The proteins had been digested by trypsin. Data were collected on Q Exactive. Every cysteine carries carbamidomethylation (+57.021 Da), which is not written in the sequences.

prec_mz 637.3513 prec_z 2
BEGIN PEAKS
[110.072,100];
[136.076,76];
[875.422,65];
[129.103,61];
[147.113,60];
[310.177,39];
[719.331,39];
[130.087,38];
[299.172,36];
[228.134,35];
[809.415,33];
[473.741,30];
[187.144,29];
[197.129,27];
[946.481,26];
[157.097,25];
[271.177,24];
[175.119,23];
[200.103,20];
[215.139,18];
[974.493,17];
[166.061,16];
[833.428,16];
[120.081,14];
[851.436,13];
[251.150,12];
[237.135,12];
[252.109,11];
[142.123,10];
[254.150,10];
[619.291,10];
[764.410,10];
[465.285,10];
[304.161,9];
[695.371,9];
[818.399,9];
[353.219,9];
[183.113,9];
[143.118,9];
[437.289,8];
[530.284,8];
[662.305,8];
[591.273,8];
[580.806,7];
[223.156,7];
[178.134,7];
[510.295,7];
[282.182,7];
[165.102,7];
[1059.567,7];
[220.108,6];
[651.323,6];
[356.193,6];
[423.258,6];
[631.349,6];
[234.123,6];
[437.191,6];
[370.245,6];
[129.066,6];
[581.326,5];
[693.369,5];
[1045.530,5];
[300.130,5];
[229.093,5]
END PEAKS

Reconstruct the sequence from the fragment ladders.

The 2+ precursor at m/z 637.3513 corresponds to a neutral mass of 1272.688 Da.

From the C-terminus, the y series, with water plus one proton (19.018) as its origin:
y1 147.113: +128.095 = K
y2 310.177: +163.064 = Y
y3 423.258: +113.081 = L/I
y4 510.295: +87.037 = S
y5 581.326: +71.031 = A
y6 695.371: +114.045 = N
y7 809.415: +114.044 = N
y8 946.481: +137.066 = H
y9 1059.567: +113.086 = L/I
Delta (MH+ - last y): 214.13 = a gap that fits L/I + T (order open)

For the b series, read from the N-terminus and start from a proton (1.007):
b2 215.139: +214.132 = a gap that fits L/I + T (order open)
b4 465.285: +250.146 = a gap that fits H + L/I (order open)
b6 693.369: +228.084 = a gap that fits M + P, or N + N (order open)
b7 764.410: +71.041 = A
b8 851.436: +87.026 = S
Subtracting water and the last b ion from MH+: 404.25 = a stretch of undetermined residues

Result: [gap 214.132]LHNNASLYK, incomplete where a mass is shown. Any L could be I.

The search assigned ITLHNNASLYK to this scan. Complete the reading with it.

214.132 = IT (calculated 214.132)
The whole peptide comes to 1272.683 Da, against 1272.688 measured.

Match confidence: very high
Annotated peaks:
147.113: y1
310.177: y2
423.258: y3
510.295: y4
581.326: y5
695.371: y6
809.415: y7
946.481: y8
473.741: y8^2
1059.567: y9
530.284: y9^2
580.806: y10^2
215.139: b2
465.285: b4
693.369: b6
764.410: b7
851.436: b8
129.103: y1-H2O
130.087: y1-NH3
197.129: b2-H2O
833.428: b8-H2O
187.144: a2
437.289: a4
223.156: LH-CO internal
229.093: NN internal
251.150: LH internal
252.109: HN internal
300.130: NNA internal
437.191: HNNA internal
110.072: imm(H)
136.076: imm(Y)
Likely also present: VGAAVGVGAGTEER [z=2] - b2 157.097, y1 175.119, b3 228.134, b4 299.172, y2 304.161, y5 591.273, y7 719.331, y8 818.399, y9 875.422, y10 974.493, y11 1045.530